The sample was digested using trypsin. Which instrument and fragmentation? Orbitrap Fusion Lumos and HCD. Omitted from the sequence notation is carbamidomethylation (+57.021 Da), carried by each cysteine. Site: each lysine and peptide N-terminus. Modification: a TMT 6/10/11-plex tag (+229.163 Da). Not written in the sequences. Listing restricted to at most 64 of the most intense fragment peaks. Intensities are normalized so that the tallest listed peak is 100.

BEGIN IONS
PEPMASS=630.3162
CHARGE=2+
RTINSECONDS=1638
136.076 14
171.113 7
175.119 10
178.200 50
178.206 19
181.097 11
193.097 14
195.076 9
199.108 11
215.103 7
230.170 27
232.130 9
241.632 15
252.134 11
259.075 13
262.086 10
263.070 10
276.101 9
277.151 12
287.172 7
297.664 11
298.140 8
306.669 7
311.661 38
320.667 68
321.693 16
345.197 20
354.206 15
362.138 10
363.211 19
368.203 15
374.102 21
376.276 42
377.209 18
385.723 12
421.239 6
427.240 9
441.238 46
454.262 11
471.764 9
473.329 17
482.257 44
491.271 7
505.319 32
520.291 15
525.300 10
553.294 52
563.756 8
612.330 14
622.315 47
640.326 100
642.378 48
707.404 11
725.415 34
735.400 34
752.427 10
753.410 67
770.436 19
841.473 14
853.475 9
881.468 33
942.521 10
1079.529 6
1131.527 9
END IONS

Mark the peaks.
232.13 = y2 +NV, 345.20 = b1 +D, 482.26 = b2 +H, 553.29 = b3 +A, 640.33 = b4 +S, 320.67 = b4++, 753.41 = b5 +I, 377.21 = b5++, 881.47 = b6 +Q, 441.24 = b6++, 215.10 = y2-NH3, 362.14 = y3-NH3, 622.32 = b4-H2O, 311.66 = b4-H2O++, 735.40 = b5-H2O, 368.20 = b5-H2O++, 454.26 = a2, 525.30 = a3, 612.33 = a4, 725.42 = a5, 853.48 = a6, 262.09 = M(+15.99)N internal, 276.10 = QM(+15.99) internal, 230.17 = whole tag

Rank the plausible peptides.
DHASIQM(+15.99)NV - very strong, 99%

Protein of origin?
Small ribosomal subunit protein eS21 (Rps21, Q9CQR2), residues 28 to 36 (shared; other genes: 1).

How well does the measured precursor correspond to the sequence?
The calculated value is m/z 630.3162, and the resulting error is 0.0 ppm.

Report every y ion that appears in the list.
y2.

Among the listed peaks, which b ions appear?
b1, b2, b3, b4, b5 and b6.